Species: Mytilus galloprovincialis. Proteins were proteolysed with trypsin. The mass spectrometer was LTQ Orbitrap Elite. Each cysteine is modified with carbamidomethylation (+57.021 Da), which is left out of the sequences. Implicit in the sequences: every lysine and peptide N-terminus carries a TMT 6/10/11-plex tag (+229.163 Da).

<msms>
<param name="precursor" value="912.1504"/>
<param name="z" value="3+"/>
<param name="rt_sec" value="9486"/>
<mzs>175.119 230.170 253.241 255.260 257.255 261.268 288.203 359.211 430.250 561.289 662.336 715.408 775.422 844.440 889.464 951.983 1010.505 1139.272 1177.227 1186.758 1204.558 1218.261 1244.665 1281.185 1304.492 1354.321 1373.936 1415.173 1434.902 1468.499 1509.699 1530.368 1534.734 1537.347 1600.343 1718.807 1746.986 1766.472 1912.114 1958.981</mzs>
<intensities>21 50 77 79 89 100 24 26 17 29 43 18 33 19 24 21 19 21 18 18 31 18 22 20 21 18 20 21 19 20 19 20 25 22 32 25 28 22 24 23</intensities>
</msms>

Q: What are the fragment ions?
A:
175.12 y1 +R
288.20 y2 +L
715.41 y6
359.21 b1 +E
430.25 b2 +A
561.29 b3 +M
662.34 b4 +T
775.42 b5 +I
889.46 b6 +N
1204.56 b9 +AED
230.17 intact tag

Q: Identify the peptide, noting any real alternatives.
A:
  EAMTINAEDLTDKELANELR, almost certain, 99%

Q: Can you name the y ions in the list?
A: y1, y2 and y6.

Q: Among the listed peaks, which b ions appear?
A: b1, b2, b3, b4, b5, b6 and b9.

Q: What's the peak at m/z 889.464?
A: m/z 889.464 is assigned as b6, that is, the first 6 residues (EAMTIN), charge 1+.

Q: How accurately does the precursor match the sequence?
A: The calculated m/z equals 912.1493; accordingly, the error equals +1.2 ppm.